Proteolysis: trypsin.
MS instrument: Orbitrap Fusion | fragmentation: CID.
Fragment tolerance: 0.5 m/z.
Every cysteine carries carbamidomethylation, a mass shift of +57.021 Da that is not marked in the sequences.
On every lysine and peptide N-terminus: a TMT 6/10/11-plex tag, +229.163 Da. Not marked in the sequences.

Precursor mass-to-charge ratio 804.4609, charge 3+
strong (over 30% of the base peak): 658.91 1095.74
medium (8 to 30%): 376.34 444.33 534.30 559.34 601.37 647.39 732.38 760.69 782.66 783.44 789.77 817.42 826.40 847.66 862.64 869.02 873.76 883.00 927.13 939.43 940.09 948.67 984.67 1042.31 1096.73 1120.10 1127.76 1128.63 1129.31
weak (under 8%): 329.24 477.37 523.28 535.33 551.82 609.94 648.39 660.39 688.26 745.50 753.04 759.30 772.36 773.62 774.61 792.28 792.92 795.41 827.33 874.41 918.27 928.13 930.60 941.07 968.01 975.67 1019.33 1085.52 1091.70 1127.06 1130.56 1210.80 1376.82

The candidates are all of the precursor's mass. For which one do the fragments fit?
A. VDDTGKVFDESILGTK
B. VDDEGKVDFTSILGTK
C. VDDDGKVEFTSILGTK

B, sequence VDDEGKVDFTSILGTK. Matching the b and y ions to the spectrum gives 19 for A, 27 for B and 21 for C.

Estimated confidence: firm, 99%
Assigned peaks: 658.91 [b8++]; 1095.74 [y8]; 534.30 [y3]; 927.13 [y13++]; 939.43 [b13++]; 559.34 [b3]; 647.39 [y4]; 883.00 [b12++]; 826.40 [b11++]; 760.69 [y5]; 984.67 [y14++]; 1096.73 [y8 M+1]; 847.66 [y6]; 732.38 [b9++]; 862.64 [y12++]; 444.33 [b2]; 817.42 [b11-H2O++]; 376.34 [y1]; 601.37 [b7++]; 948.67 [y7]; 1042.31 [y15++]; 688.26 [b4]; 477.37 [y2]; 968.01 [b14++]; 660.39 [a4]; 551.82 [b6++]; 1210.80 [y9]; 975.67 [y14-H2O++]; 535.33 [y3 M+1]; 648.39 [y4 M+1]; 745.50 [b5]; 329.24 [b1]